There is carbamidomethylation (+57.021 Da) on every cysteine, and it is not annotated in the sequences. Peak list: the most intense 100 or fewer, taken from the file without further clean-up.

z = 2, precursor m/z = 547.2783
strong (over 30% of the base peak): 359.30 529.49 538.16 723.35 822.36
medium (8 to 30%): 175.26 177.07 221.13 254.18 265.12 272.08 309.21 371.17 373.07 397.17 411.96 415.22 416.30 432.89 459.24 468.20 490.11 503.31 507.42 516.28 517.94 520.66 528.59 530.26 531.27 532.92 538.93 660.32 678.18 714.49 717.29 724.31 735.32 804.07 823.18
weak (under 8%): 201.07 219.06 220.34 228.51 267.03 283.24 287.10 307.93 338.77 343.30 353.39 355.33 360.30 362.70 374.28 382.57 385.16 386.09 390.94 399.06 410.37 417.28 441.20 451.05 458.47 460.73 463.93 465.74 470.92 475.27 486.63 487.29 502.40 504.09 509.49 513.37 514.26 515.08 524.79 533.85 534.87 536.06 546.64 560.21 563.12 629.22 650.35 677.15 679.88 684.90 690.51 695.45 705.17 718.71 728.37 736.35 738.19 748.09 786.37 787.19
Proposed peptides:
1. GTLVCFGSPR (very high, 99%)
Modified residues: only the fixed ones; Formula: C47H76N14O14S; Intensity explained: 49%; Bonds covered: 6 of 9; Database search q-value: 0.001; Protein match: Fatty acyl CoA syntetase 1 (Tb09.160.2770, Q38FC0); Protein positions: 333-342; Species: Trypanosoma brucei; Precursor neutral mass: 1092.542 Da; Order not shown by the fragments: G1-T2, S8-R10
Labelled peaks: 359.30: y3, 416.30: y4, 723.35: y6, 822.36: y7, 468.20: y8^2+, 371.17: b4, 531.27: b5, 678.18: b6, 735.32: b7, 660.32: b6-18, 717.29: b7-18, 343.30: a4, 254.18: y2-18 or b3-18, 272.08: y2 or b3, 538.16: parent-18^2+, 360.30: y3 isotope, 417.28: y4 isotope, 724.31: y6 isotope, 736.35: b7 isotope, 823.18: y7 isotope

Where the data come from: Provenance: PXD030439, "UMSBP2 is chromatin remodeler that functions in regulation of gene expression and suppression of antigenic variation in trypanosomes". This sample is of Trypanosoma brucei origin. Sample details: material: cell lysate; treatment: affinity pull-down with TbUMSBP2 bait; extract: high-salt eluate, SDS-PAGE gel band, tryptic digest. Digestion: trypsin. Data were collected with CID fragmentation on LTQ Orbitrap. Expect fragment mass errors of up to 0.5 m/z.